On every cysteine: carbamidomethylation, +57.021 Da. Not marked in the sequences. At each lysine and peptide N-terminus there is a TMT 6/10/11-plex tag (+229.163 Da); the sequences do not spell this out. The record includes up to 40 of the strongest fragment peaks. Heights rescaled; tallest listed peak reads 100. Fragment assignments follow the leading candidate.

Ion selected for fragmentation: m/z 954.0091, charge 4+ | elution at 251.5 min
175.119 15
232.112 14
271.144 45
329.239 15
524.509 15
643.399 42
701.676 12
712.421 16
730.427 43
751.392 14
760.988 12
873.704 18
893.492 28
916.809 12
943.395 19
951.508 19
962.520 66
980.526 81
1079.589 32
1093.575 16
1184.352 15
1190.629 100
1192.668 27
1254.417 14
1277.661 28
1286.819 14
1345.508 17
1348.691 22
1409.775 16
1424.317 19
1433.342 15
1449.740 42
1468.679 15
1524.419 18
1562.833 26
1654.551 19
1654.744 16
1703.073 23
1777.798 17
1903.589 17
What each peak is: 175.119 -> y1 | 329.239 -> b1 | 643.399 -> b4 | 712.421 -> b5-18 | 730.427 -> b5 | 751.392 -> y5 | 893.492 -> b6 | 951.508 -> y7 | 962.520 -> b7-18 | 980.526 -> b7 | 1079.589 -> b8 | 1093.575 -> y9 | 1190.629 -> y10 | 1192.668 -> b9 | 1277.661 -> y11 | 1348.691 -> y12 | 1449.740 -> y13 | 1562.833 -> y14
Candidate sequences: {"VLSNSYSVLLGNTATLECVITASPAASIVQWYR": 0.99}
Modifications: only the fixed ones; Calculated monoisotopic mass: 3812.0022 Da; Share of listed intensity explained: 62%; Cleavages seen: 16 of 32; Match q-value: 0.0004; From protein: Hemicentin (MGAL_10B047027, A0A8B6FU41); Precursor neutral mass: 3812.007 Da

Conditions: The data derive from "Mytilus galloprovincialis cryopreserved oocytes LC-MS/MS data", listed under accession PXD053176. In terms of species, the sample is from Mytilus galloprovincialis. Digestion protease: trypsin. Instrument = LTQ Orbitrap Elite.